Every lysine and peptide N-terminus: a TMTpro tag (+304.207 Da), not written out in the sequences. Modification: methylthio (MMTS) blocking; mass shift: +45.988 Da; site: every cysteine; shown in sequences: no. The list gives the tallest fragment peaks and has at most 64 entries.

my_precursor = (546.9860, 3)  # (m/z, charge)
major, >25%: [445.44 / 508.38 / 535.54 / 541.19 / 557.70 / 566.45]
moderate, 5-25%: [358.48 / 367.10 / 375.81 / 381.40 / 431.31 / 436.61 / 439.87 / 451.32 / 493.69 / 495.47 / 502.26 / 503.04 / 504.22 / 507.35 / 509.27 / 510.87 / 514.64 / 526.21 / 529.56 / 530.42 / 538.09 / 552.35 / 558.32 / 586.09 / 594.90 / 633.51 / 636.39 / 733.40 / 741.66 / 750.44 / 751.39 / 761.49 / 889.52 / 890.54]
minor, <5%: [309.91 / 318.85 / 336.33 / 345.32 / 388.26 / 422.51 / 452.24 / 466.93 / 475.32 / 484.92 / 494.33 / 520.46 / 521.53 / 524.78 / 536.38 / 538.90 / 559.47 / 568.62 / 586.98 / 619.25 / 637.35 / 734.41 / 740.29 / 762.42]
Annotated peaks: 451.32 -> y_1 +K; 750.44 -> y_3 +WL; 375.81 -> y_3 2+; 889.52 -> b_6; 445.44 -> b_6 2+; 529.56 -> b_7-H2O 2+; 586.09 -> b_8-H2O 2+; 594.90 -> b_8 2+ or y_8-H2O 2+; 541.19 -> p-H2O 3+; 452.24 -> y_1 isotope; 751.39 -> y_3 isotope; 890.54 -> b_6 isotope
Match: QQGAEAWLK
How sure: 0.50
Not ruled out: other, 0.50
Measured neutral mass: 1637.936 Da

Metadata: Species sampled: Homo sapiens. Sample conditions: strain: neuroblastoma cell line expressing inducible ALK-BirA*; material: cells; extract: streptavidin pull-down of biotinylated proteins. The proteins were cleaved with trypsin. The instrument in this experiment was Orbitrap Fusion Lumos; ions were fragmented by CID. Fragment masses are of low resolution, good to about 0.5 m/z.